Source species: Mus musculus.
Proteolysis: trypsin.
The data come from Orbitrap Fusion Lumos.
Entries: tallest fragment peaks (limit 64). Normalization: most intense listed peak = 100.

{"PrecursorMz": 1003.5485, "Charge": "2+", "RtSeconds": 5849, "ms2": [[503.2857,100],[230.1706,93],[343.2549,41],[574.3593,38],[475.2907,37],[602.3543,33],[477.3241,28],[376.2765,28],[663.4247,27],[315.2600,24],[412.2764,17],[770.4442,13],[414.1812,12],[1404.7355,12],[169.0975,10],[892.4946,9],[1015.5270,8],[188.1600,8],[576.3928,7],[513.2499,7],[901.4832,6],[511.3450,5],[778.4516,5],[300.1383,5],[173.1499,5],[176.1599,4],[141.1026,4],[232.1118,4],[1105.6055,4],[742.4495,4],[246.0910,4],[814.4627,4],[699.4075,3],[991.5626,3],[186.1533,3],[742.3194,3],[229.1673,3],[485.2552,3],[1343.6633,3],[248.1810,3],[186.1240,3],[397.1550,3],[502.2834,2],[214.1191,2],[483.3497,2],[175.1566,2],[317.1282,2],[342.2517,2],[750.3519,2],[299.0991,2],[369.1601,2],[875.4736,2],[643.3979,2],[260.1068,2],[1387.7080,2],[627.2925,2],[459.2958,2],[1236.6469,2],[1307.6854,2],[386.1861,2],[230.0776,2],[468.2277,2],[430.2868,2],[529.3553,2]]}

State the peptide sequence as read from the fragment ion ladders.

Charge 2+ and m/z 1003.5485 put the neutral mass of the precursor at 2005.082 Da.

Reading the y ions from the C-terminus, with water plus a proton (19.018) as the start:
y1 376.2765: +357.2587 = K(+229.16)
y2 477.3241: +101.0476 = T
y3 576.3928: +99.0687 = V
y4 663.4247: +87.0319 = S
y5 778.4516: +115.0269 = D
y6 892.4946: +114.0430 = N
y7 991.5626: +99.0680 = V
y8 1105.6055: +114.0429 = N
y9 1236.6469: +131.0414 = M
y10 1307.6854: +71.0385 = A
y11 1404.7355: +97.0501 = P
How far from the last y ion to MH+? 601.35 = a gap, left open

Reading the b ions from the N-terminus, with a proton (1.007) as the start:
b1 343.2549: +342.2476 = L/I with the terminal +229.16
b2 503.2857: +160.0308 = C(+57.02)
b3 602.3543: +99.0686 = V
b4 699.4075: +97.0532 = P
b5 770.4442: +71.0367 = A
b6 901.4832: +131.0390 = M
b7 1015.5270: +114.0438 = N
b(n) 1343.6633: +328.1363 = a gap, left open

The peptide (tmt)-LC(cam)VPAMNVNDSVTK(tmt) is the match, with a theoretical mass of 2005.074 Da. Telling L from I takes more than these masses.

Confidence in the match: near certain
Peak assignments:
y1: 376.2765
y2: 477.3241
y3: 576.3928
y4: 663.4247
y5: 778.4516
y6: 892.4946
y7: 991.5626
y8: 1105.6055
y9: 1236.6469
y10: 1307.6854
y11: 1404.7355
b1: 343.2549
b2: 503.2857
b3: 602.3543
b4: 699.4075
b5: 770.4442
b6: 901.4832
b7: 1015.5270
b10: 1343.6633
y6-NH3: 875.4736
y11-NH3: 1387.7080
a1: 315.2600
a2: 475.2907
a3: 574.3593
a5: 742.4495
PA-CO internal: 141.1026
PA internal: 169.0975
NV-CO internal: 186.1240
NV internal: 214.1191
ND internal: 230.0776
C(cam)V-CO internal: 232.1118
MN internal: 246.0910
C(cam)V internal: 260.1068
PAM internal: 300.1383
AMN internal: 317.1282
PAMN internal: 414.1812
PAMNV internal: 513.2499
PAMNVN internal: 627.2925
whole tag: 230.1706